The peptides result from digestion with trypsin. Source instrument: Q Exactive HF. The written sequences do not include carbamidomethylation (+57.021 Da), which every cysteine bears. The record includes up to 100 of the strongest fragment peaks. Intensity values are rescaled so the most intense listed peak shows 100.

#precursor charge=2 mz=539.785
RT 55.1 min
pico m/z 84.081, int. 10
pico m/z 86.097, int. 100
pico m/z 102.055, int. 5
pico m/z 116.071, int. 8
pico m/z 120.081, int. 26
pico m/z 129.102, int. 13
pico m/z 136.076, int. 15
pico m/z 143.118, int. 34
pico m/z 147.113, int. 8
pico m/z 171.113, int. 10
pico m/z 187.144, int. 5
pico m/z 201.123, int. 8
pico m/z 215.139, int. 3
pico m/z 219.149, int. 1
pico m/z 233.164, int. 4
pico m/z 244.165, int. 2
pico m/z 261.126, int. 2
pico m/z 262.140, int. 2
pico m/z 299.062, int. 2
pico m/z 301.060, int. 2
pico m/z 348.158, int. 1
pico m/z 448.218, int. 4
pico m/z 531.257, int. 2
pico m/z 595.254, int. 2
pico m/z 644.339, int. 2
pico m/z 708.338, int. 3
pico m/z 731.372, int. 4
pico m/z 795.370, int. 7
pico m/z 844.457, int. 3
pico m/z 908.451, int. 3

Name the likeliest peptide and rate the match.
GILSLM[Oxidation]WDK
Certainty: confident, 99%

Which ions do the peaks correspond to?
86.097: imm(L/I), 143.118: a2, 129.102: y1-H2O, 84.081: imm(K-NH3), 171.113: b2, 147.113: y1, 201.123: int LS, 795.370: y6, 731.372: y6-CH4SO, 448.218: y3, 708.338: y5, 844.457: y7-CH4SO, 908.451: y7, 262.140: y2, 261.126: int LM[Oxidation], 595.254: y4, 531.257: y4-CH4SO, 644.339: y5-CH4SO, 348.158: int SLM[Oxidation]

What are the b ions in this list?
b2.

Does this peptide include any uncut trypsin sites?
Count: 0.